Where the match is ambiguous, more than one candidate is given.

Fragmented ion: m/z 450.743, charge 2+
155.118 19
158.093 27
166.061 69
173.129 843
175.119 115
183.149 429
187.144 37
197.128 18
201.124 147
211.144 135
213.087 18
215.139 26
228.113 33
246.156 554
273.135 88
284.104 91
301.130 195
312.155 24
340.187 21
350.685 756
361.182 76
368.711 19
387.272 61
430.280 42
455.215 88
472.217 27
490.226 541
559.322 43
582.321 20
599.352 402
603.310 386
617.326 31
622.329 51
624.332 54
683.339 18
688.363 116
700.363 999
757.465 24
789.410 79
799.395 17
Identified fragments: 175.119 y1, 246.156 y2, 361.182 y3, 490.226 y4, 603.310 y5, 700.363 y6, 350.685 y6 2+, 201.124 b2, 158.093 y1-NH3, 472.217 y4-H2O, 683.339 y6-NH3, 173.129 a2, 183.149 int(PI-CO), 197.128 int(VP), 211.144 int(PI), 340.187 int(PIE), 455.215 int(PIED)
Top hit: TVPIEDAR
Confidence in the match: almost certain
Competing matches: nothing close
Molecular formula: C38H65N11O14
Calculated mass: 899.4712 Da
Species: Aquifex aeolicus
Residues the ladder does not order: T1-V2

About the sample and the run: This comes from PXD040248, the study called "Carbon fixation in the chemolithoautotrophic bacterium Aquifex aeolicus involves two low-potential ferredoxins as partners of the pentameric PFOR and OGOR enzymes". organism=Aquifex aeolicus. The sample: strain: VF5; material: cells; medium: SME mineral medium with thiosulfate under H2/CO2; time: late exponential phase; extract: total protein extract (5% SDS), S-Trap digestion. Protease: trypsin. Mass spectrometer Q Exactive, fragmentation HCD.